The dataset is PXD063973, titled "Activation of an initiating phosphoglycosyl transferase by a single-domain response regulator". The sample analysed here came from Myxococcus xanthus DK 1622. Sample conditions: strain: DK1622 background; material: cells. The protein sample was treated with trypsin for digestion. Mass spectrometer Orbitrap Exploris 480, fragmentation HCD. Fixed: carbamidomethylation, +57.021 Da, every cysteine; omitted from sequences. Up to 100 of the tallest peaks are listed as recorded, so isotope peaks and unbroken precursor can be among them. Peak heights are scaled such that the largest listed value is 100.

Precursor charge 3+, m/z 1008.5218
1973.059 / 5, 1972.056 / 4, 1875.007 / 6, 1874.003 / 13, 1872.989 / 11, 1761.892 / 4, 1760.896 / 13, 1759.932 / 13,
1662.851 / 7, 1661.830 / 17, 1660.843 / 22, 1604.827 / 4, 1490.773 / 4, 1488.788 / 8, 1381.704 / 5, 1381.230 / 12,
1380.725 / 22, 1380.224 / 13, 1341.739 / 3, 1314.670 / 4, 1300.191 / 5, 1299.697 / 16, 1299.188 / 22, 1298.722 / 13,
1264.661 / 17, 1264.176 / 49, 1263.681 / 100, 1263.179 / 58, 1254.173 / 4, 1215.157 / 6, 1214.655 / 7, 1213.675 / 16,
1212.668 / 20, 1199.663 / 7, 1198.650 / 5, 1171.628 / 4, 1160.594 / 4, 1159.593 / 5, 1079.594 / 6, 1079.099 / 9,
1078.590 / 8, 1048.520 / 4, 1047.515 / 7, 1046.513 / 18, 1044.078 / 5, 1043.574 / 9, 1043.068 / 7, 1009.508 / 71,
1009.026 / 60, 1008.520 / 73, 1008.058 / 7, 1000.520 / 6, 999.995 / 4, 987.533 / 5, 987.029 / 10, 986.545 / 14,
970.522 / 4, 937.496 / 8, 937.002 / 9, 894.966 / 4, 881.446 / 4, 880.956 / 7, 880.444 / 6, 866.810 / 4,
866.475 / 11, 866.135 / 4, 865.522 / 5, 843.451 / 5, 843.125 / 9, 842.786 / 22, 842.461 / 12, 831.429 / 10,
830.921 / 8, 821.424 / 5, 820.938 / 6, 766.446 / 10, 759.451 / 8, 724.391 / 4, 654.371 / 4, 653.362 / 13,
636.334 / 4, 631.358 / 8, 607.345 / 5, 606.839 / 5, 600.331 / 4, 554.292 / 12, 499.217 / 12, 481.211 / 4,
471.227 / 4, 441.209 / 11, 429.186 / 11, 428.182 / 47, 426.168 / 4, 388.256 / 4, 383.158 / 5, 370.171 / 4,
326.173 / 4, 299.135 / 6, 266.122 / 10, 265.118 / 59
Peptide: TYYAPSNAALVIVGDFEPEQVKGWIQK
Probability correct: 99%
Monoisotopic mass: 3022.5440 Da
Precursor error: -0.1 ppm
Matched intensity: 64%
From protein: Peptidase, M16 (Pitrilysin) family (MXAN_1623, Q1DBU8)
Location: 226-252
Taxon: Myxococcus xanthus
Observed mass: 3022.544 Da
Order taken from the database: T1-Y2, S6-A8, G14-D15, P18-V21, G23-W24, I25-K27
Peak annotations: 265.118 b2, 266.122 b2 13C, 299.135 PSN internal, 370.171 APSN internal, 388.256 y3, 428.182 b3, 429.186 b3 13C, 441.209 PSNAA internal, 471.227 a4, 481.211 b4-H2O, 499.217 b4, 554.292 PSNAAL internal, 606.839 y10²⁺, 607.345 y10²⁺ 13C, 631.358 y5, 759.451 y6, 830.921 y14²⁺, 831.429 y14²⁺ 13C, 866.135 y24³⁺, 866.475 y24³⁺ 13C, 866.810 y24³⁺ 13C2, 880.444 y15²⁺, 937.002 y16²⁺, 937.496 y16²⁺ 13C, 986.545 y17²⁺, 1008.520 precursor³⁺, 1043.068 y18²⁺, 1043.574 y18²⁺ 13C, 1044.078 y18²⁺ 13C2, 1078.590 y19²⁺, 1079.099 y19²⁺ 13C, 1079.594 y19²⁺ 13C2, 1212.668 y10, 1213.675 y10 13C, 1214.655 y22²⁺, 1215.157 y22²⁺ 13C, 1254.173 y23-H2O²⁺, 1263.179 y23²⁺, 1263.681 y23²⁺ 13C, 1264.176 y23²⁺ 13C2, 1264.661 b12, 1341.739 y11, 1380.224 y25²⁺, 1380.725 y25²⁺ 13C, 1381.230 y25²⁺ 13C2, 1488.788 y12, 1660.843 y14, 1759.932 y15, 1872.989 y16, 1874.003 y16 13C, 1875.007 y16 13C2, 1972.056 y17, 1973.059 y17 13C